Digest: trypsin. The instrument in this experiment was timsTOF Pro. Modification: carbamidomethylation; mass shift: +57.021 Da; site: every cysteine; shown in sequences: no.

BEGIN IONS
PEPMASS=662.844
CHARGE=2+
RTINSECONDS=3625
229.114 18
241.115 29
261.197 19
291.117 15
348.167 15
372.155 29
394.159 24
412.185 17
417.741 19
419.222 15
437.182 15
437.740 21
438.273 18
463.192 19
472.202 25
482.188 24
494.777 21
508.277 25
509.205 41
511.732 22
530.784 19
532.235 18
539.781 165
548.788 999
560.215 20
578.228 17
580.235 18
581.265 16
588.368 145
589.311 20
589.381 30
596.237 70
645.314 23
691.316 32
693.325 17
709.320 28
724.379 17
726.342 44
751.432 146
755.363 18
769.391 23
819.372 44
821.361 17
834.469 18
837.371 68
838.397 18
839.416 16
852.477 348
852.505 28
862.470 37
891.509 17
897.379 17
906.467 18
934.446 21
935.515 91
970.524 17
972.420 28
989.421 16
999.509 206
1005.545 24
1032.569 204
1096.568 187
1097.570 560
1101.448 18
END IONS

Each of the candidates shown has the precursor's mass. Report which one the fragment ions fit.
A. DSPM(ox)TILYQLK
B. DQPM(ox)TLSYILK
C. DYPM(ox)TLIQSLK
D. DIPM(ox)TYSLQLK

Final answer: D, DIPM(ox)TYSLQLK. b and y ions with a match: 0 for A, 0 for B, 1 for C and 7 for D.

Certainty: high, 99%
Annotation: y9++ = 548.79; y7 = 852.48; y8 = 999.51; y9-CH4SO = 1032.57; y9 = 1096.57; y9-H2O++ = 539.78; y6 = 751.43; y5 = 588.37; y8-CH4SO = 935.52; internal PM(ox)TYS = 596.24; internal PM(ox)TY = 509.21; internal PM(ox)TYSL = 709.32; y7-H2O++ = 417.74; b2 = 229.11; y7-H2O = 834.47